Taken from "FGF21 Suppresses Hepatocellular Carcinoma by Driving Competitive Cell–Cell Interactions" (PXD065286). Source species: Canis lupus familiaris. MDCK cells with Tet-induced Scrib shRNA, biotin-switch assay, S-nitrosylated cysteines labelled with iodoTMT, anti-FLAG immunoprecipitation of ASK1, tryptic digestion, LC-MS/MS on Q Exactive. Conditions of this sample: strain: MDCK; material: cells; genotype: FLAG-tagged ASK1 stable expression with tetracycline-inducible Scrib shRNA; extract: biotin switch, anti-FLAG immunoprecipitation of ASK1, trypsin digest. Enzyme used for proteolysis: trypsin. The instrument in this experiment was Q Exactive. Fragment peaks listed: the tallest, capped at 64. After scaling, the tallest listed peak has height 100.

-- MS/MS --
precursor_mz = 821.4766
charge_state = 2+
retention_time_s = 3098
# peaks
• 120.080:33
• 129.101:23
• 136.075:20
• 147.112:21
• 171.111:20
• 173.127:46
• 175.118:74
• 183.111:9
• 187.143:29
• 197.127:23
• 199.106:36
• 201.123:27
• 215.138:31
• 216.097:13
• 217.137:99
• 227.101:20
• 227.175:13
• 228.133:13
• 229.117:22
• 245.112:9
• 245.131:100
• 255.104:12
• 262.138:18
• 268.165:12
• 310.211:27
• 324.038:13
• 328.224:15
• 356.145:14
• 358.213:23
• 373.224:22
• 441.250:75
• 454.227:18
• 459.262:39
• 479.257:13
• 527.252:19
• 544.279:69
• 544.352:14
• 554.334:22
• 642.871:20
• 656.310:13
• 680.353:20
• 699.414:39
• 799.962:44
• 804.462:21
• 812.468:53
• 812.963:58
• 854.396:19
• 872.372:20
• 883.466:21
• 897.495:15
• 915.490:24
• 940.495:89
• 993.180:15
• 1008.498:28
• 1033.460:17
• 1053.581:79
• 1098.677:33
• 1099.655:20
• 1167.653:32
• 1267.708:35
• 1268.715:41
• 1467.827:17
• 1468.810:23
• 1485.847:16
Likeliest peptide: MLITILGTVRPSANR
Confidence: fairly confident
PTMs: none
Calculated monoisotopic mass: 1640.9396 Da
Intensity explained: 66%
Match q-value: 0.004
Neutral mass: 1640.939 Da
Order not fixed by the main ion series: M1-L2, G7-R10, P11-N14
Interpreted peaks: 175.118 y1+, 544.279 y5+, 479.257 y9++, 642.871 y12++, 699.414 y13++, 245.131 b2+, 358.213 b3+, 459.262 b4+, 1098.677 b10+, 1467.827 b14+, 527.252 y5-NH3+, 883.466 y8-NH3+, 940.495 y9-NH3+, 1053.581 y10-NH3+, 1267.708 y12-NH3+, 441.250 b4-H2O+, 554.334 b5-H2O+, 217.137 a2+, 812.468 p-H2O++, 812.963 p-NH3++, 171.111 int(LG), 173.127 int(TV-CO), 183.111 int(TV-H2O), 187.143 int(IT-CO), 197.127 int(IT-H2O), 201.123 int(TV), 215.138 int(IT), 227.175 int(LI), 310.211 int(LIT-H2O), 328.224 int(LIT), 1268.715 y12-NH3+ isotope